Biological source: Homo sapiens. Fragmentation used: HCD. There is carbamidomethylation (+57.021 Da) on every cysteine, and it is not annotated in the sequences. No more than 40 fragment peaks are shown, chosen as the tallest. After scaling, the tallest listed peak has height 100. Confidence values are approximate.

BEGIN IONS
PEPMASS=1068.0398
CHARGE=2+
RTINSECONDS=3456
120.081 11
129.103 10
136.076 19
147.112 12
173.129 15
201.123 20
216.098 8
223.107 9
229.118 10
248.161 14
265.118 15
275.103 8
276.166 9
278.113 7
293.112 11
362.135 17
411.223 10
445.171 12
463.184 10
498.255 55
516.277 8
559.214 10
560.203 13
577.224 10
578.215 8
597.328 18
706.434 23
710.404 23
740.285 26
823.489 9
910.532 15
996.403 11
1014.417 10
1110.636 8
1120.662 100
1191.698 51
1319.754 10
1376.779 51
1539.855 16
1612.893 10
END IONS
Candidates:
1. EYSTNYGQAPLSLLVSYTK isolated at M+1 (0.90)
Modified residues: none
Formula: C97H148N22O32
Calculated mass: 2133.0630 Da
Bonds covered: 14 of 18
Protein: Vitamin D-binding protein (GC, P02774)
Species: Homo sapiens
Neutral mass: 2134.065 Da (M+1 peak)
Order not shown by the fragments: E1-Y2, S3-N5, P10-L11
Interpreted peaks:
129.103 → y1-H2O
136.076 → imm. Y
147.112 → y1
173.129 → internal LS-CO
201.123 → internal LS
216.098 → internal TN
248.161 → y2
265.118 → a2
275.103 → b2-H2O
278.113 → internal NY
293.112 → b2
362.135 → b3-H2O
411.223 → y3
463.184 → b4-H2O
498.255 → y4
577.224 → b5-H2O
578.215 → b5-NH3
597.328 → y5
710.404 → y6
740.285 → b6-H2O
823.489 → y7
910.532 → y8
996.403 → b9-H2O
1014.417 → b9
1120.662 → y10
1191.698 → y11
1319.754 → y12
1376.779 → y13
1539.855 → y14